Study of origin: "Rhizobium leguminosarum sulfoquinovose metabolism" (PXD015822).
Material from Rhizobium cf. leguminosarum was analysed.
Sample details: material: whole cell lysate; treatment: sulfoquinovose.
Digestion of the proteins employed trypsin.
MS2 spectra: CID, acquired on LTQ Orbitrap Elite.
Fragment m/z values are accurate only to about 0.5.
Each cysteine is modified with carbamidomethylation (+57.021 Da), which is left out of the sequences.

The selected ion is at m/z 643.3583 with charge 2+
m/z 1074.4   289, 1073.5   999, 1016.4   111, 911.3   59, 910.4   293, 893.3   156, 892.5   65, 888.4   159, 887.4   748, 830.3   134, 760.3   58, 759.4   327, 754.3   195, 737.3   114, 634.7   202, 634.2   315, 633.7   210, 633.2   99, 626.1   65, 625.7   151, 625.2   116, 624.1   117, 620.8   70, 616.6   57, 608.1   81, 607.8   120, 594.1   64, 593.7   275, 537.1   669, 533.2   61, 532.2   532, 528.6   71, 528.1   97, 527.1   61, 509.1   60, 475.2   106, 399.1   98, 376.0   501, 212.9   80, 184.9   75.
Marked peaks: y_3 +TQK (376.0), y_4 +V (475.2), y_5 +G (532.2), y_7 +NL (759.4), y_8 +A (830.3), y_9 +G (887.4), y_10 +E (1016.4), y_11 +G (1073.5), y_11++ (537.1), y_12++ +I (593.7), b_2 +VI (212.9), b_4 +GE (399.1), b_6 +GA (527.1), b_8 +NL (754.3), b_10 +GV (910.4), y_11-H2O++ (528.1), b_6-H2O (509.1), b_7-NH3 (624.1), b_8-NH3 (737.3), b_10-H2O (892.5), b_10-NH3 (893.3), a_2 (184.9), parent-H2O++ (634.2), y_5 13C (533.2), y_7 13C (760.3), y_9 13C (888.4), b_10 13C (911.3), y_11 13C (1074.4)
Top hit: VIGEGANLGVTQK
Conf.: confident
PTMs: none
Error: -1.3 ppm
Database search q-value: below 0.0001
Observed mass: 1284.702 Da
Residues whose order the peaks leave open: N7-L8, T11-K13